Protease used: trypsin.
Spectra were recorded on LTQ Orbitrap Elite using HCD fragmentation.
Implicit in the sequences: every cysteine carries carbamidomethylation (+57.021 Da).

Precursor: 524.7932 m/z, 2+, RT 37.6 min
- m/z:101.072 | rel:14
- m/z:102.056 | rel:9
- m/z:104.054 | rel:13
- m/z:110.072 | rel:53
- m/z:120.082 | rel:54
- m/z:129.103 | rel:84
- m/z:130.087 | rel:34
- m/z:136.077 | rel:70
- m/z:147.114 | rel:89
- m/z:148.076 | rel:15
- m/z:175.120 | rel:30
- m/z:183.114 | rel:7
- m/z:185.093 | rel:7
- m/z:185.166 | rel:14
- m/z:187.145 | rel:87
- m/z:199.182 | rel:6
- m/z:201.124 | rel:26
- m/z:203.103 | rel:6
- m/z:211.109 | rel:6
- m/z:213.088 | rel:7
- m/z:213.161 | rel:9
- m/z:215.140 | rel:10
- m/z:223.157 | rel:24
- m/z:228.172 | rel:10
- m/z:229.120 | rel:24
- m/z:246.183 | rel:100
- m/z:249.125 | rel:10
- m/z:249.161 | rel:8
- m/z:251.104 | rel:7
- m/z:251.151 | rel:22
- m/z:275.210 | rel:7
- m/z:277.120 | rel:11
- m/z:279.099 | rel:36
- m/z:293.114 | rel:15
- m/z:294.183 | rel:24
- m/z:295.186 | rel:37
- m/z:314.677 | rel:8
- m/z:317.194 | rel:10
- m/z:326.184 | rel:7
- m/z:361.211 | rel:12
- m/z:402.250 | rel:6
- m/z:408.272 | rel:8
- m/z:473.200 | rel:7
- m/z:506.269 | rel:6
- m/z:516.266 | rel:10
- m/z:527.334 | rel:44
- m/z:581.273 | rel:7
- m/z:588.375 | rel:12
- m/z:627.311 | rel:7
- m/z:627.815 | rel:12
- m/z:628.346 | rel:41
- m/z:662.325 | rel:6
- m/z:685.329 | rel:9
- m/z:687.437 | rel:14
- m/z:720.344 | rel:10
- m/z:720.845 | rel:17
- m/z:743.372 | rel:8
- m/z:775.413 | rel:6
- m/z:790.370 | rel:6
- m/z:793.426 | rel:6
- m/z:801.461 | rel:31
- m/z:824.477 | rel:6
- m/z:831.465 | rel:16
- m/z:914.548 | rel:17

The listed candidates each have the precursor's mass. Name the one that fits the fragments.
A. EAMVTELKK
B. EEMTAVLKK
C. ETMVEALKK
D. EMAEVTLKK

ETMVEALKK, listed as C.

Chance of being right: 0.98
What each peak is:
m/z 147.114: y1
m/z 129.103: y1-H2O
m/z 130.087: y1-NH3
m/z 801.461: y7-NH3
m/z 687.437: y6
m/z 104.054: immonium M
m/z 588.375: y5
m/z 516.266: prec-NH3++
m/z 102.056: a1
m/z 275.210: y2
m/z 213.088: b2-H2O
m/z 203.103: a2